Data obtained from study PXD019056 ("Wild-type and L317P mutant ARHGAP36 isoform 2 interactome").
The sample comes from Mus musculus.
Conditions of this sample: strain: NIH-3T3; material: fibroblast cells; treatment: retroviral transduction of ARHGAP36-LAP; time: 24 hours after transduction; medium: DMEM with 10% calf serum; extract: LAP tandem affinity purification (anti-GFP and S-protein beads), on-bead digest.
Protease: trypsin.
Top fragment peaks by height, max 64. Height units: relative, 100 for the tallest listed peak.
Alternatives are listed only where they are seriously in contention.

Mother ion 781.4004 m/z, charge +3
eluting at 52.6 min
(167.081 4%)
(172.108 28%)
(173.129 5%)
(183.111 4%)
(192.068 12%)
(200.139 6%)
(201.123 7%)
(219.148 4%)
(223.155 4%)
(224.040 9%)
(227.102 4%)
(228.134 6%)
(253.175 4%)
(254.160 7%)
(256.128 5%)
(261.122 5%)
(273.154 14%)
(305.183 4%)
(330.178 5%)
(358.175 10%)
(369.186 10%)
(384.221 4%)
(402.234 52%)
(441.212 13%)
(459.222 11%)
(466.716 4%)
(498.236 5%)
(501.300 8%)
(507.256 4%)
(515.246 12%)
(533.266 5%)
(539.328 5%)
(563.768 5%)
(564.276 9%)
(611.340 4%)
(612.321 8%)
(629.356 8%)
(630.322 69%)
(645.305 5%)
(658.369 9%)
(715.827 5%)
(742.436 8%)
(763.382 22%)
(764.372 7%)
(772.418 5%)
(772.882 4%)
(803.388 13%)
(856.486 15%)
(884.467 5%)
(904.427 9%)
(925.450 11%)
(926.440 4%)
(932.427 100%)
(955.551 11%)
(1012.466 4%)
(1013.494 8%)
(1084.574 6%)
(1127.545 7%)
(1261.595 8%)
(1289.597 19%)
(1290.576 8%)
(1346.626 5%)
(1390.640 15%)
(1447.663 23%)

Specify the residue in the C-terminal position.
Lysine (K)

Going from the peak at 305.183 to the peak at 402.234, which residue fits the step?
The step is 97.051; proline (P) has residue mass 97.053 and matches it.

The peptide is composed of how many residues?
Residue count: 21.

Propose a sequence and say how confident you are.
LSLKDTPEENMEVNIQVPSAK (prob. 99%)

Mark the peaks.
402.234: y4
856.486: y8
955.551: y9
564.276: b10(2+)
658.369: b6
629.356: y6
612.321: y6-17
501.300: y5
742.436: y7
1013.494: b9
201.123: b2
1127.545: b10
200.139: y2-18
1084.574: y10
539.328: b5-18
884.467: b8
173.129: a2
256.128: internal-PSA
611.340: y6-18
305.183: y3
384.221: y4-18
507.256: b9(2+)
183.111: b2-18

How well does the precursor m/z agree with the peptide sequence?
From the calculated m/z, 781.4018, an error of -1.8 ppm follows.